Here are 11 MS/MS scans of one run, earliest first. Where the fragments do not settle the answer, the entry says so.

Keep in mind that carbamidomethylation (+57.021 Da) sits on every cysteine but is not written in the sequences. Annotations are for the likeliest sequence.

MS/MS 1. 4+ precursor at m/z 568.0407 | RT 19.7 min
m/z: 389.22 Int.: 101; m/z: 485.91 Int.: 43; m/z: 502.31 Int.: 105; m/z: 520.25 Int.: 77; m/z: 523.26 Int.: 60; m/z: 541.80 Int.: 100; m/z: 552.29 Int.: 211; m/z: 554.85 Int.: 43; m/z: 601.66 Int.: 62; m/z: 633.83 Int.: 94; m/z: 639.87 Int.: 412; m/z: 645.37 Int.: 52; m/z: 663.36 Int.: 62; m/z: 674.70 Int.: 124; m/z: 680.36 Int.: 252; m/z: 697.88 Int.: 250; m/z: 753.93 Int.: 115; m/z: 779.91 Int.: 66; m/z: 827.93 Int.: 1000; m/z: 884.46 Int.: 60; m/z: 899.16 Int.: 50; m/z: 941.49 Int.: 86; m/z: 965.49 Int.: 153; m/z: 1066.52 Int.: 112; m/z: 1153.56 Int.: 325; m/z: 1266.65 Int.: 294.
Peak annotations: {"663.36": "y5", "965.49": "y8", "1066.52": "y9", "1153.56": "y10", "1266.65": "y11", "633.83": "y11^2+", "697.88": "y12^2+", "827.93": "y14^2+", "552.29": "y14^3+", "941.49": "y16^2+", "389.22": "int. PYK"}
Match: ACGVNIPYKISTSTNCKTVR (90%)
Theoretical neutral mass: 2268.1355 Da
Share of listed intensity explained: 62%
Order not fixed by the main ion series: A1-V4, N5-I6, P7-Y8, S13-N15, C16-R20

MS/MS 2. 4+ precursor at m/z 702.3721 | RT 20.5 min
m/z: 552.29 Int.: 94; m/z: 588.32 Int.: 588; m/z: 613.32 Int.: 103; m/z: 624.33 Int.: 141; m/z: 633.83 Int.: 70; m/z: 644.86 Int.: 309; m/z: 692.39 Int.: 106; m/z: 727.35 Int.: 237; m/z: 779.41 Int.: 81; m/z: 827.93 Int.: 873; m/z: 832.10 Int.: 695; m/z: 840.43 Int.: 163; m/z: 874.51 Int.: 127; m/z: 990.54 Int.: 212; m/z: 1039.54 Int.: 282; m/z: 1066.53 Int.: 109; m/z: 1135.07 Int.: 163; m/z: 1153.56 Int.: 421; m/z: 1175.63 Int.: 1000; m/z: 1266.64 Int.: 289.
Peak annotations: {"1066.53": "y9", "1153.56": "y10", "1266.64": "y11", "633.83": "y11^2+", "779.41": "y13^2+", "827.93": "y14^2+", "552.29": "y14^3+", "1135.07": "y20^2+", "832.10": "y22^3+", "1039.54": "b11", "613.32": "int. PKACGV"}
Match: AAGIPKACGVNIPYKISTSTNCKTVR (90%)
Theoretical neutral mass: 2805.4630 Da
Share of listed intensity explained: 52%
Order not fixed by the main ion series: A1-I4, P5-K6, A7-N11, Y14-K15, T18-R26

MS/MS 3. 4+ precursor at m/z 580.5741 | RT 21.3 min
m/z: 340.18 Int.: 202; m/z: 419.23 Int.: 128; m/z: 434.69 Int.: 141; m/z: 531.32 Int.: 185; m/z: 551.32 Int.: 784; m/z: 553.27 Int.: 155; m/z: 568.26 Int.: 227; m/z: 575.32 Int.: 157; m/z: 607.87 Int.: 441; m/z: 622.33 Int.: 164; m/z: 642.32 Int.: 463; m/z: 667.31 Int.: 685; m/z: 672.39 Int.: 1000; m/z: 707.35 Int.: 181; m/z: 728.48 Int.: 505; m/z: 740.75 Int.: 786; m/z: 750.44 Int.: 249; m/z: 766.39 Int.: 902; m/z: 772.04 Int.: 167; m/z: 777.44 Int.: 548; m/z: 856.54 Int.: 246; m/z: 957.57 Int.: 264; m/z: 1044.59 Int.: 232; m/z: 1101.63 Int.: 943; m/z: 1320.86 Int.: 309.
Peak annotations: {"728.48": "y7", "856.54": "y8", "957.57": "y9", "1101.63": "y11", "551.32": "y11^2+", "607.87": "y12^2+", "672.39": "y13^2+", "777.44": "y15^2+", "740.75": "y22^3+", "667.31": "b7", "766.39": "b8", "1044.59": "y20-H2O^2+"}
Match: VGGSTHQVPIEIGSTQGKALAIR (90%)
Theoretical neutral mass: 2318.2706 Da
Share of listed intensity explained: 73%
Order not fixed by the main ion series: G2-Q7, P9-I10, G13-S14, G17-R23

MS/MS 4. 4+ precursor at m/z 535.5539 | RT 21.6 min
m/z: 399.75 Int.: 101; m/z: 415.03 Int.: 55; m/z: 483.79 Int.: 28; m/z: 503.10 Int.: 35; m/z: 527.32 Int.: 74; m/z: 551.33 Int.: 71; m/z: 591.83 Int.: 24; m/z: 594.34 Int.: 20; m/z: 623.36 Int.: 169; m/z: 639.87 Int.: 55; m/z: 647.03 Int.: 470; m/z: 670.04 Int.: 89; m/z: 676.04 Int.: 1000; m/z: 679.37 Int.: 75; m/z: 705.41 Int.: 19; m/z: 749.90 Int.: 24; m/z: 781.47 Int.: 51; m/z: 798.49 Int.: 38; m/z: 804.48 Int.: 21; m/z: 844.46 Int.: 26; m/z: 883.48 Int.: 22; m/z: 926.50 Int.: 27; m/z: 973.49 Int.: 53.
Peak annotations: {"798.49": "y7", "399.75": "y7^2+", "483.79": "y9^2+", "527.32": "y10^2+", "591.83": "y11^2+", "551.33": "y15^3+", "594.34": "y16^3+", "623.36": "y17^3+", "647.03": "y18^3+", "676.04": "y19^3+", "844.46": "b8", "781.47": "y7-NH3", "639.87": "y12-NH3^2+"}
Match: ISASESRLIESPAPGIISRR (99%)
Theoretical neutral mass: 2138.1808 Da
Share of listed intensity explained: 84%
Source protein: ATP synthase subunit alpha, chloroplastic (atpA, P56757)
Order not fixed by the main ion series: S6-L8, P12-A13, P14-R20

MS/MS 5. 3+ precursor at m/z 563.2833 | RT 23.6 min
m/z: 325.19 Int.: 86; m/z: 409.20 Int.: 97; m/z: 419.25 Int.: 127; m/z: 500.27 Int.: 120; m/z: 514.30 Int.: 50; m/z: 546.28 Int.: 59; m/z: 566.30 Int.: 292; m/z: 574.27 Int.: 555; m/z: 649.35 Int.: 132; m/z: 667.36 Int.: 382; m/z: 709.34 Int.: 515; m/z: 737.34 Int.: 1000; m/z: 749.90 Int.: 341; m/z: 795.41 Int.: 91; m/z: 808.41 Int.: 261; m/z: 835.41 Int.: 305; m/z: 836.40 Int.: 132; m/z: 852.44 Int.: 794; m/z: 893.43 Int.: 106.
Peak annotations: {"566.30": "y4", "667.36": "y5", "795.41": "y6", "852.44": "y7", "574.27": "b6", "737.34": "b7", "893.43": "b9", "649.35": "y5-H2O", "835.41": "y7-NH3", "546.28": "a6", "709.34": "a7"}
Match: RAMTGGYVGQTFFPR (90%)
Theoretical neutral mass: 1686.8300 Da
Share of listed intensity explained: 78%
Source protein: NEDD8-conjugating enzyme Ubc12 (RCE1, Q9SDY5)
Order not fixed by the main ion series: R1-G6, F12-R15

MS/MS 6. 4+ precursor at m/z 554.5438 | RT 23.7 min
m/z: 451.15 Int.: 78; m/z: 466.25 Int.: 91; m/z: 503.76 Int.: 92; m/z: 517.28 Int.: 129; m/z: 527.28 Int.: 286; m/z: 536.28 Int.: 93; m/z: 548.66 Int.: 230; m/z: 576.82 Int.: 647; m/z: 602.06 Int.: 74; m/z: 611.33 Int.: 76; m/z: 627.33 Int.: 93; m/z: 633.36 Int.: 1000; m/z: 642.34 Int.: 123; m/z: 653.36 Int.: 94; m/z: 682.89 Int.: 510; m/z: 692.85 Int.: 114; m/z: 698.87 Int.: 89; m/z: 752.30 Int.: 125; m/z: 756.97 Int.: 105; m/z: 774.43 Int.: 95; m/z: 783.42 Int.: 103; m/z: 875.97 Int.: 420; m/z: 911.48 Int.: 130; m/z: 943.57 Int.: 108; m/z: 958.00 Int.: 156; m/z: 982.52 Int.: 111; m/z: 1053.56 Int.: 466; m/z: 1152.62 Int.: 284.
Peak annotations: {"517.28": "y4", "774.43": "y6", "911.48": "y7", "982.52": "y8", "1053.56": "y9", "527.28": "y9^2+", "1152.62": "y10", "576.82": "y10^2+", "633.36": "y11^2+", "682.89": "y12^2+", "875.97": "y16^2+", "752.30": "b7", "451.15": "int. YGDD"}
Match: TSLYGDDVVIVAAHRTPLCK (99%)
Theoretical neutral mass: 2214.1467 Da
Share of listed intensity explained: 72%
Source protein: 3-ketoacyl-CoA thiolase 2, peroxisomal (PED1, Q56WD9)
Order not fixed by the main ion series: T1-Y4, G5-D7, R15-T16, P17-K20

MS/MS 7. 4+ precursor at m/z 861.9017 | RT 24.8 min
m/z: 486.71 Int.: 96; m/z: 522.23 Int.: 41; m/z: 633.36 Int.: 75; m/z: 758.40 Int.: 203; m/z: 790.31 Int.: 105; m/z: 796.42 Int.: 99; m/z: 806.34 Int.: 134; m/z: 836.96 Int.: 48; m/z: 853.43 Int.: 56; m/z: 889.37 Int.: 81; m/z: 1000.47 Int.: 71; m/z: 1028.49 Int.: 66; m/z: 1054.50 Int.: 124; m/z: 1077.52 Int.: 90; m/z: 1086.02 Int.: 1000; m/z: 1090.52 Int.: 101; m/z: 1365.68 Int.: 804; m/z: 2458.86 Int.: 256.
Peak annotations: {"633.36": "y6", "796.42": "y7", "1054.50": "y9", "1365.68": "y12", "1000.47": "y18^2+", "1086.02": "y21^2+", "790.31": "b7", "889.37": "b8", "1077.52": "y21-NH3^2+"}
Match: M(+15.99)VGENNEVTANVGGGSSSNKMPTLEEYGTNLTK (90%)
Theoretical neutral mass: 3443.5821 Da
Share of listed intensity explained: 71%
Source protein: Chaperone protein ClpC1, chloroplastic (CLPC1, Q9FI56)
Order not fixed by the main ion series: M1-E7, T9-V12, S16-M21, P22-L24, G28-K33

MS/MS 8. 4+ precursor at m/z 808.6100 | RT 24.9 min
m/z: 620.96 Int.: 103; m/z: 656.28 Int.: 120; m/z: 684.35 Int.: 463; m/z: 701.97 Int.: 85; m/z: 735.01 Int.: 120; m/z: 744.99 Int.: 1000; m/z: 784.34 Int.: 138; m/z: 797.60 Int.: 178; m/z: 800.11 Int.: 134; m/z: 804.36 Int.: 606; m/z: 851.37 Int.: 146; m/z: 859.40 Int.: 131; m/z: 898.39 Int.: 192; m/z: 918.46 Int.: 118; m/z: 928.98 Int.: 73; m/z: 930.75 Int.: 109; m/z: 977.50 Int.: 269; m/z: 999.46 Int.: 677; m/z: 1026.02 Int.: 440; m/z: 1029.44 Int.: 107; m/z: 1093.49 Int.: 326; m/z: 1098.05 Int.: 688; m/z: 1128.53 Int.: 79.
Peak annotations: {"656.28": "y5", "784.34": "y7", "898.39": "y8", "1029.44": "y9", "620.96": "y16^3+", "701.97": "y18^3+", "744.99": "y19^3+", "851.37": "y22^3+", "999.46": "b9", "1128.53": "b10", "735.01": "b19^3+", "859.40": "b23^3+", "1093.49": "b19-NH3^2+", "804.36": "prec-NH3^4+"}
Match: GYGFVRFGDENERSRAMTEMNGAFCSSR (90%)
Theoretical neutral mass: 3230.4080 Da
Share of listed intensity explained: 61%
Order not fixed by the main ion series: G1-R6, F7-D9, N11-E12, R13-E19, G22-A23, F24-R28

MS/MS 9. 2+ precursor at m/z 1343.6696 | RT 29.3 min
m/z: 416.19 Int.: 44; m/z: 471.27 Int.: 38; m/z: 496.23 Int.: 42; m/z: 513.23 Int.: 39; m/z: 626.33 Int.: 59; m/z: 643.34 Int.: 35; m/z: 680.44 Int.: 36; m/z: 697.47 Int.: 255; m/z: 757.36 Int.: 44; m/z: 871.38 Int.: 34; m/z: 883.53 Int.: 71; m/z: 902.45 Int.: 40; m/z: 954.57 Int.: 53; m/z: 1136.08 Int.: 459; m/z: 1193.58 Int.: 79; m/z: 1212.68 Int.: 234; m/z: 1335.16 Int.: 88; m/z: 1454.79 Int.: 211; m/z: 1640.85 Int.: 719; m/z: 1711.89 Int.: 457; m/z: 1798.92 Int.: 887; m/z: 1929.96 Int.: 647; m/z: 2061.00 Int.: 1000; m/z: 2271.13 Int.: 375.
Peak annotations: {"697.47": "y6", "883.53": "y8", "954.57": "y9", "1454.79": "y14", "1640.85": "y16", "1711.89": "y17", "1798.92": "y18", "1929.96": "y19", "2061.00": "y20", "2271.13": "y22", "1136.08": "y22^2+", "416.19": "b4", "626.33": "b6", "757.36": "b7", "680.44": "y6-NH3", "871.38": "b8-NH3", "1335.16": "prec-NH3^2+"}
Match: MGINPIMMSAGELESGNAGEPAKLIR (90%)
Theoretical neutral mass: 2685.3288 Da
Share of listed intensity explained: 91%
Order not fixed by the main ion series: M1-N4, P5-I6, G11-E12, L13-N17, G19-E20, P21-R26

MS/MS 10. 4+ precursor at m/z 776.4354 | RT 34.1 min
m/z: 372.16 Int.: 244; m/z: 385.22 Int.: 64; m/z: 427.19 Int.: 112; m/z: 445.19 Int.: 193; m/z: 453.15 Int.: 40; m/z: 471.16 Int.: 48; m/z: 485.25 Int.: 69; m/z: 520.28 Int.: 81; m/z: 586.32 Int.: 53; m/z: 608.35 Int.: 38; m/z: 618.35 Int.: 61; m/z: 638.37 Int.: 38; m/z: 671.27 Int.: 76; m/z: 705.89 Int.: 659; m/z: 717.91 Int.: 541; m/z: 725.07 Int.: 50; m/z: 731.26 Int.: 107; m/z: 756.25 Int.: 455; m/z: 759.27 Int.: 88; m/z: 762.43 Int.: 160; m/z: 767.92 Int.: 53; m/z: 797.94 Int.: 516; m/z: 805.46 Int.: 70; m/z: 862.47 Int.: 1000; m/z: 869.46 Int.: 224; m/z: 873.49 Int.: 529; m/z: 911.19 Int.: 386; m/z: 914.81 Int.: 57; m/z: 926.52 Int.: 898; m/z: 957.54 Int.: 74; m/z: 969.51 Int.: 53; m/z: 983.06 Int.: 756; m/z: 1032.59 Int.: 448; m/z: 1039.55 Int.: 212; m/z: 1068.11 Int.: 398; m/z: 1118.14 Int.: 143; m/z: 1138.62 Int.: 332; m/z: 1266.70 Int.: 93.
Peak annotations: {"705.89": "y12^2+", "762.43": "y13^2+", "797.94": "y14^2+", "862.47": "y15^2+", "926.52": "y16^2+", "983.06": "y17^2+", "1032.59": "y18^2+", "1068.11": "y19^2+", "873.49": "y24^3+", "911.19": "y25^3+", "372.16": "b3", "485.25": "b4", "869.46": "b8", "1039.55": "b10", "520.28": "b10^2+", "1138.62": "b11", "586.32": "y5-NH3"}
Match: YAHIGDVIVAVIKEAIPNTPLERSEVIR (90%)
Theoretical neutral mass: 3101.7237 Da
Share of listed intensity explained: 74%
Source protein: Large ribosomal subunit protein uL14c (rpl14, P56792)
Order not fixed by the main ion series: Y1-H3, G5-I8, P17-R28

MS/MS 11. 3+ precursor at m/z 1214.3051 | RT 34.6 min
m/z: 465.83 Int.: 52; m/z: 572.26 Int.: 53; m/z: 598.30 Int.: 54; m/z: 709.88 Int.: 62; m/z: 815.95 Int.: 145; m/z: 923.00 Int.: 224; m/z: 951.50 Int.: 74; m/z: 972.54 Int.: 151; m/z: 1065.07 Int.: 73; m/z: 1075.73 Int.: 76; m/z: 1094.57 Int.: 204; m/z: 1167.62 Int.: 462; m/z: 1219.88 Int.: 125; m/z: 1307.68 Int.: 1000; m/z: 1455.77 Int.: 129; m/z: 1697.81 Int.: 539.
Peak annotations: {"1307.68": "y12", "1697.81": "y15", "709.88": "b12^2+", "815.95": "b14^2+", "923.00": "b16^2+", "972.54": "b17^2+", "1167.62": "b20^2+"}
Match: GIFRTDKIKDEDIVTLVDQFPGQSIDFFGALR (60%)

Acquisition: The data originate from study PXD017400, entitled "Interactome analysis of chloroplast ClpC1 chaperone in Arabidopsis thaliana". Taxon: Arabidopsis thaliana. Conditions of this sample: material: rosette leaf, StrepTactin affinity eluate. The protein sample was treated with trypsin for digestion. Instrument for these spectra: Q Exactive.